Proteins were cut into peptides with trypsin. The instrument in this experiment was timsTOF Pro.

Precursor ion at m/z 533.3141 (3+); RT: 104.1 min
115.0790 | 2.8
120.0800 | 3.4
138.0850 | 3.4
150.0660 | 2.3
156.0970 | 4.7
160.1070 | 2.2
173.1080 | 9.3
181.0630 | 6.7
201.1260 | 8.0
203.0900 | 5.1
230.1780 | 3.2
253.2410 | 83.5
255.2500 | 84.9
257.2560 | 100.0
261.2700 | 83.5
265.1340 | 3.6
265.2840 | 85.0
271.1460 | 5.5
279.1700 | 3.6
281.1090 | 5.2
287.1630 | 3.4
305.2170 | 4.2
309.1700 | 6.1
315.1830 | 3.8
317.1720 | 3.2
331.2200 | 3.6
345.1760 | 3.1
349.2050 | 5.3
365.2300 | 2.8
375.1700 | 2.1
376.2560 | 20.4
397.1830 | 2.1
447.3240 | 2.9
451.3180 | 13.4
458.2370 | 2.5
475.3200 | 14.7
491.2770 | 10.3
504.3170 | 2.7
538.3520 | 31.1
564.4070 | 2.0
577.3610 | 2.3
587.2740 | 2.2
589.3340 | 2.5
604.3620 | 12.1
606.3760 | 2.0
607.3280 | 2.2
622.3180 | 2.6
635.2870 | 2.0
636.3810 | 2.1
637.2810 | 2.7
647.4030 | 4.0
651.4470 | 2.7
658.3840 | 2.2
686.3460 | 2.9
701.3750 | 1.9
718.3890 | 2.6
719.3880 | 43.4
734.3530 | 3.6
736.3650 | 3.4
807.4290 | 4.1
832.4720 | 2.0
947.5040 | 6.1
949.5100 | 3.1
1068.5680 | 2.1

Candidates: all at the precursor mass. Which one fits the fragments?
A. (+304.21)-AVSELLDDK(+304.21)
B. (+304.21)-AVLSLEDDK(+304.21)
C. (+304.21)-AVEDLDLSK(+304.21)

Candidate C: (+304.21)-AVEDLDLSK(+304.21). Matches among the b and y ions: 3 for A, 3 for B and 8 for C.

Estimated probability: 0.99
Assigned peaks:
* 719.3880 = b4
* 538.3520 = y2
* 376.2560 = b1
* 475.3200 = b2
* 451.3180 = y1
* 604.3620 = b3
* 947.5040 = b6
* 305.2170 = intact tag
* 447.3240 = a2
* 832.4720 = b5
* 701.3750 = b4-H2O